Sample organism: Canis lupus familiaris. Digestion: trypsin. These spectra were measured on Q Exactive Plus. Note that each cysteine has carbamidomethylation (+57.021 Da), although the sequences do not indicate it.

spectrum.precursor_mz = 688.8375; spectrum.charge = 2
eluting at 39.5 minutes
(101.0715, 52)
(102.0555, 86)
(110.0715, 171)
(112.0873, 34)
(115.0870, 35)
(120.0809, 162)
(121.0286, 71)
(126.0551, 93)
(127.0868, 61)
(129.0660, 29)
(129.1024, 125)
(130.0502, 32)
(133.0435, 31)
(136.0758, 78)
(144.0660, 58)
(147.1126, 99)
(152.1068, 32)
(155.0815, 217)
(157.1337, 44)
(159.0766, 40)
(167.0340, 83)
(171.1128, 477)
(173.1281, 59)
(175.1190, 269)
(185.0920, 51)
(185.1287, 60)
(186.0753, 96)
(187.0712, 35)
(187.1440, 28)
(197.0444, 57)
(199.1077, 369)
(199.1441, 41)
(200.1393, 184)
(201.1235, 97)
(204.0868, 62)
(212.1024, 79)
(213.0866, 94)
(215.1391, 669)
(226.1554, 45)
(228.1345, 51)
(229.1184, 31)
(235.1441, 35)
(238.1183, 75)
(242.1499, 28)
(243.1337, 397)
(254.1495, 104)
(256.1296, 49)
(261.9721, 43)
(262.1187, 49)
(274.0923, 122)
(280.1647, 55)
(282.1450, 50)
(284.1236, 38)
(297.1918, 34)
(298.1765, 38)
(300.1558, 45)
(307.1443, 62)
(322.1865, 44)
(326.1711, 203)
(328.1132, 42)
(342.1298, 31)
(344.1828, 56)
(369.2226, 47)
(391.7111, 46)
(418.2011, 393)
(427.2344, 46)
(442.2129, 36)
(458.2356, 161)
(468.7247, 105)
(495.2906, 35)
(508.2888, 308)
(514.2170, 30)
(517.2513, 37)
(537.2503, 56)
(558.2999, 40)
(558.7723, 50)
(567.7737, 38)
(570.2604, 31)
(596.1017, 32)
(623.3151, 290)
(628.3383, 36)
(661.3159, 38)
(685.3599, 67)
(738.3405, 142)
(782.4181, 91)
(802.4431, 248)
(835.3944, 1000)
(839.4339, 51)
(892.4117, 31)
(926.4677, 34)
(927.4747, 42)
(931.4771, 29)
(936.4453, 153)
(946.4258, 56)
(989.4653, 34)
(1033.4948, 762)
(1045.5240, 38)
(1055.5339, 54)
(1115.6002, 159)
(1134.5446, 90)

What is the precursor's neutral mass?
M = (m/z − 1.00728) × 2 = 1375.660 Da.

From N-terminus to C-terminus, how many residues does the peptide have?
Peptide length = 12 residues.

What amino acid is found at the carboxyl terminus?
R = arginine.

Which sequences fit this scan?
ELTPTPDDSVFR [99%]

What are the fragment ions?
102.0555 → a1
112.0873 → R-NH3 immonium
120.0809 → F immonium
171.1128 → int TP-CO
175.1190 → y1
185.0920 → int PD-CO
199.1077 → int TP
213.0866 → int PD
215.1391 → a2
243.1337 → b2
282.1450 → int TPT-H2O
300.1558 → int TPT
322.1865 → y2
326.1711 → b3-H2O
328.1132 → int PDD
344.1828 → b3
418.2011 → y7(2+)
468.7247 → y8(2+)
508.2888 → y4
514.2170 → int PDDSV
517.2513 → y9(2+)
558.7723 → y10-H2O(2+)
567.7737 → y10(2+)
623.3151 → y5
738.3405 → y6
835.3944 → y7
936.4453 → y8
1033.4948 → y9
1134.5446 → y10
Probably co-isolated: GEPGVLGAPGTAGASGPGGLPGER [z=3] - b2 187.0712, b3 284.1236, y4 458.2356, y6 628.3383, y7 685.3599, y8 782.4181, y9 839.4339, y10 926.4677